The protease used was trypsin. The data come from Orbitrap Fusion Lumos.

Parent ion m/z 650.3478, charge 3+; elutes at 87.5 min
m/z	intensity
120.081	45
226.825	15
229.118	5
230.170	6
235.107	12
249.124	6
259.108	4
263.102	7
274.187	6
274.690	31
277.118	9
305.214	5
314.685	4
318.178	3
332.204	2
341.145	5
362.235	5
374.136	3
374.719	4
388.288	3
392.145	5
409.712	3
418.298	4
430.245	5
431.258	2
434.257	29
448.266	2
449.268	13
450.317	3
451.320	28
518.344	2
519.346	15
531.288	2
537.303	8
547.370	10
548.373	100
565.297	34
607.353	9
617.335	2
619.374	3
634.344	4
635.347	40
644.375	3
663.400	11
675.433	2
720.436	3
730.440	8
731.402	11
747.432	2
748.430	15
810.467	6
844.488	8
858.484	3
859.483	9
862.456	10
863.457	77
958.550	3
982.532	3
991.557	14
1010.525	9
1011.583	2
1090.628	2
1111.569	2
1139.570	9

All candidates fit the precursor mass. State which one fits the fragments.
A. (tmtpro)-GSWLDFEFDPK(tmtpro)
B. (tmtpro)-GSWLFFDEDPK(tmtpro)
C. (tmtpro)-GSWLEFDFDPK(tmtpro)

(tmtpro)-GSWLDFEFDPK(tmtpro), candidate A. Ion matches (b and y): 13 for A, 9 for B and 11 for C.

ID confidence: 99%
Peak assignments: 548.37: y_2 | 863.46: b_5 | 120.08: imm. F | 635.35: b_3 | 274.69: y_2^2 | 451.32: y_1 | 748.43: b_4 | 449.27: b_2 | 235.11: internal DF-28 | 663.40: y_3 | 607.35: a_3 | 277.12: internal FE | 1139.57: b_7 | 1010.53: b_6 | 263.10: internal DF | 810.47: y_4 | 249.12: internal FE-28 | 229.12: internal LD | 305.21: whole tag | 392.15: internal DFE | 362.24: b_1 | 259.11: internal FE-18 | 720.44: a_4 | 982.53: a_6 | 374.14: internal DFE-18 | 617.34: b_3-18 | 1111.57: a_7 | 332.20: y_3^2 | 431.26: b_2-18
Probable second peptide in the scan: (tmtpro)-LTPNEVFLSIQEVR, charge 3, m/z 650.37; its peaks: 274.19: y_2 | 519.35: b_2 | 531.29: y_4 | 644.38: y_5 | 730.44: b_4 | 731.40: y_6 | 844.49: y_7 | 859.48: b_5 | 958.55: b_6 | 991.56: y_8 | 1090.63: y_9